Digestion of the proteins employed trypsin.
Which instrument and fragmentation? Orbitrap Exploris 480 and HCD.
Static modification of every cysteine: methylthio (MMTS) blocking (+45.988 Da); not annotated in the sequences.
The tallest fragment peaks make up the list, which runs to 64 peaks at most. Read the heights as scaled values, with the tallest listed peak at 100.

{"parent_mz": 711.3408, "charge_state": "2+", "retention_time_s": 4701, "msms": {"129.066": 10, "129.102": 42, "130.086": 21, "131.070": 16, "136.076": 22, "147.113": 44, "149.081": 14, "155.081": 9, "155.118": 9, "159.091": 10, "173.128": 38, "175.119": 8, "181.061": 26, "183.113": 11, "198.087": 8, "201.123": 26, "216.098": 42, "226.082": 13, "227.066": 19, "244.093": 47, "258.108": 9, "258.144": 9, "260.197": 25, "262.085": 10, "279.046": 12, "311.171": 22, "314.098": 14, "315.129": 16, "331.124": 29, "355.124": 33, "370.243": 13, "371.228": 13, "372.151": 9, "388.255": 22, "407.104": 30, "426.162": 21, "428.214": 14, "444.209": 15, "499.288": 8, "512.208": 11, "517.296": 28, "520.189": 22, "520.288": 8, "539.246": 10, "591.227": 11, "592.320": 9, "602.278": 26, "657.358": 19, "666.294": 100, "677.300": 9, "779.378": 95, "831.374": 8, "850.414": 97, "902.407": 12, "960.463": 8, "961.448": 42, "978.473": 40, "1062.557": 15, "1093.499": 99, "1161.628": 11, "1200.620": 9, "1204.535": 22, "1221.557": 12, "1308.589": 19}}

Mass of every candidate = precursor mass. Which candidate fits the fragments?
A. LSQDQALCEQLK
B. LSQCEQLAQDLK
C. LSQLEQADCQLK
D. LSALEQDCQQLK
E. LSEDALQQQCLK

A: LSQDQALCEQLK. Matched ions (b and y): 13 for A, 6 for B, 7 for C, 6 for D and 5 for E.

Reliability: 99%
Peak labels:
129.10	y1-H2O
130.09	y1-NH3
147.11	y1
173.13	a2
183.11	b2-H2O
198.09	int SQ-H2O
201.12	b2
216.10	int SQ
244.09	int QD
258.11	int EQ
260.20	y2
279.05	int CE
311.17	b3-H2O
315.13	int DQA
331.12	int SQD
370.24	y3-H2O
371.23	y3-NH3
372.15	int QDQ
388.26	y3
407.10	int CEQ
428.21	int DQAL
444.21	b4
499.29	y4-H2O
517.30	y4
520.19	int LCEQ
602.28	y10-H2O^2
666.29	y5
779.38	y6
850.41	y7
960.46	y8-H2O
961.45	y8-NH3
978.47	y8
1093.50	y9
1204.54	y10-NH3
1221.56	y10
1308.59	y11